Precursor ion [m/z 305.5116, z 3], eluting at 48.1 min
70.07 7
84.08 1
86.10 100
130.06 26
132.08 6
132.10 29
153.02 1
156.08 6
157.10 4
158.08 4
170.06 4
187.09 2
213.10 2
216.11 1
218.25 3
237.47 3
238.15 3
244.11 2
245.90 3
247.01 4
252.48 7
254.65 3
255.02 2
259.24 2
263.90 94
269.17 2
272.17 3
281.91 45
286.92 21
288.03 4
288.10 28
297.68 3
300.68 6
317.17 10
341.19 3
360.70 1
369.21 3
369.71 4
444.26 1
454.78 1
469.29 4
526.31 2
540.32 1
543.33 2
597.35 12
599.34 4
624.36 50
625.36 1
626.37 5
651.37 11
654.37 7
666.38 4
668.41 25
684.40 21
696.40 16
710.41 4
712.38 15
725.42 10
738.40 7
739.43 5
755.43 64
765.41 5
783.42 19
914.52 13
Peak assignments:
| m/z | ion |
|---|---|
| 132.10 | y1 +L |
| 341.19 | b3 +SPR |
| 469.29 | b4 +K |
| 526.31 | b5 +G |
| 712.38 | b6 +W |
| 783.42 | b7 +A |
| 254.65 | b5-18^2 |
| 765.41 | b7-18 |
| 157.10 | a2 |
| 684.40 | a6 |
| 755.43 | a7 |
| 914.52 | precursor |
| 625.36 | internal PRKGW |
| 696.40 | internal PRKGWA |
| 70.07 | imm P |
| 84.08 | imm K-17 |
| 86.10 | imm L/I |
Rank 1: SPRKGWAL
Est. probability: 0.98
Elemental formula: C42H67N13O10
Mass error: -0.5 ppm
Bonds covered: 5 of 7
From protein: Multifunctional procollagen lysine hydroxylase and glycosyltransferase LH3 (PLOD3, O60568)
Precursor neutral mass: 913.513 Da
Order not shown by the fragments: S1-R3

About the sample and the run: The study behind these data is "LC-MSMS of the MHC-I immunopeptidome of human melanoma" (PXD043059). The sample material stems from Homo sapiens. Experimental condition: extract: MHC class I immunoprecipitated peptides. The samples were not digested with a protease. These spectra were measured on orbitrap.